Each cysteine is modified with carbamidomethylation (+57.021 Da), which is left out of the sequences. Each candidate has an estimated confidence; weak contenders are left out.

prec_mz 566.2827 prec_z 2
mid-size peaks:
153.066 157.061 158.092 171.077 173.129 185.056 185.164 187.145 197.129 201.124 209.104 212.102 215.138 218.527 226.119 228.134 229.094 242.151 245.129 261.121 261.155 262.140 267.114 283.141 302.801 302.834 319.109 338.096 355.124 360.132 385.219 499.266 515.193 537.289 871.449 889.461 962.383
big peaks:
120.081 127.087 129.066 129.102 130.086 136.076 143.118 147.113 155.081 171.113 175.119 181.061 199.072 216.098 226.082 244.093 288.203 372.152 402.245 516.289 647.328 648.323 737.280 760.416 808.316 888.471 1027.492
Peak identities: 175.119 [y1] | 288.203 [y2] | 402.245 [y3] | 516.289 [y4] | 647.328 [y5] | 760.416 [y6] | 888.471 [y7] | 244.093 [b2] | 372.152 [b3] | 158.092 [y1-NH3] | 385.219 [y3-NH3] | 499.266 [y4-NH3] | 871.449 [y7-NH3] | 226.082 [b2-H2O] | 355.124 [b3-NH3] | 216.098 [a2] | 360.132 [internal MNN]
First choice: NEQLMNNIR
Confidence: 99%
Other candidates: none found
Theoretical neutral mass: 1130.5502 Da | Mass error: +0.5 ppm | Protein: Trigger factor (tig, B4EU52) | Taxon: Proteus mirabilis | Order taken from the database: N1-E2

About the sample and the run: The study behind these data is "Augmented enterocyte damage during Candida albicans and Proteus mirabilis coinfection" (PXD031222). Species listed for the study: Candida albicans and Proteus mirabilis HI4320. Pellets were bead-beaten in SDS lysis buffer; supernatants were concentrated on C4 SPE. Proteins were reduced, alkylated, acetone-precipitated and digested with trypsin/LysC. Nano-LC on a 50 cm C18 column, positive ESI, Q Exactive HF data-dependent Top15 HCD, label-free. Sample details: strain: HI4320; medium: KBM cell culture medium; treatment: none (unconditioned medium); time: 5 h. Protein cleavage by trypsin. Spectrometer: Q Exactive HF.